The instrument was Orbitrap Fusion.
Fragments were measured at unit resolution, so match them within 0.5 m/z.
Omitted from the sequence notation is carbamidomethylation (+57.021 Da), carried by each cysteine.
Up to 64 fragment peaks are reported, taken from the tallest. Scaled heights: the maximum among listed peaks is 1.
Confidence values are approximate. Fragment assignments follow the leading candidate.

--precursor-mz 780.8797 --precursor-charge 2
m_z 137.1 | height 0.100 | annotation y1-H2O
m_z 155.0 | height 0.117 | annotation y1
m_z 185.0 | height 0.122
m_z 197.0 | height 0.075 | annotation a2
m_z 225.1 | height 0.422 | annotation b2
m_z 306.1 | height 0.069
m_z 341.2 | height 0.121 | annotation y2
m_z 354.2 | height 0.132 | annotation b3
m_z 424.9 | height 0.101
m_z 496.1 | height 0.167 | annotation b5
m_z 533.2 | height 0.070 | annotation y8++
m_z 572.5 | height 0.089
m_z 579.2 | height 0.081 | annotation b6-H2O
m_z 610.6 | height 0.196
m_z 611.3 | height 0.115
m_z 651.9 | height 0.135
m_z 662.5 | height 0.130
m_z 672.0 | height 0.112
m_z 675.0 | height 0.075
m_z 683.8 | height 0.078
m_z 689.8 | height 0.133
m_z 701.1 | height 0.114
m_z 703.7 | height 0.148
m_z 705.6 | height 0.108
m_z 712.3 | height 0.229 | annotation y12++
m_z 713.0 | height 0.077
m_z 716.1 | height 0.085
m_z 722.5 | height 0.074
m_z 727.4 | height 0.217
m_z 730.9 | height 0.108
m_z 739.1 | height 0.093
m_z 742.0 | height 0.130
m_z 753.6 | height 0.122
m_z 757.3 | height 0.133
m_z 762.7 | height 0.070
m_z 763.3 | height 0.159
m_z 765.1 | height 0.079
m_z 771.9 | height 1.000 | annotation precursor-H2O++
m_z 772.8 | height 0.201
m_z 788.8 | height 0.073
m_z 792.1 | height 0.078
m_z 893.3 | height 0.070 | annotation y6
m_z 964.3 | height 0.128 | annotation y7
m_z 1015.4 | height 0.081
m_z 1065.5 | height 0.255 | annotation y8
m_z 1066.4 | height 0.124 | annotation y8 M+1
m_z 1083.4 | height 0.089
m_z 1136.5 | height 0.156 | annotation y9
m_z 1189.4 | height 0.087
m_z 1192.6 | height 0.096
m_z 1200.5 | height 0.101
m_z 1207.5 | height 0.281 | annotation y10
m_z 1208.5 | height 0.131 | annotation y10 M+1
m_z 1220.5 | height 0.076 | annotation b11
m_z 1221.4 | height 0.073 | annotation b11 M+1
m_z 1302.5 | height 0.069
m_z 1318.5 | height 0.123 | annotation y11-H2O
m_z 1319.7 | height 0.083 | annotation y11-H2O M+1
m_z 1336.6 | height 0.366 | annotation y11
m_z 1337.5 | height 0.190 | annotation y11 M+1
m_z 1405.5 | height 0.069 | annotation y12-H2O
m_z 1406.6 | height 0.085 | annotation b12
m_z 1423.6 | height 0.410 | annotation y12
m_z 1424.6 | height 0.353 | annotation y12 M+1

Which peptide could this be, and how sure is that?
- HSEAATAQR(+10)EEWK(+8) | 99%

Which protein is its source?
Heterogeneous nuclear ribonucleoprotein D0 (HNRNPD, Q14103), residues 86 to 98.

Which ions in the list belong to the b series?
b2, b3, b5, b11 and b12.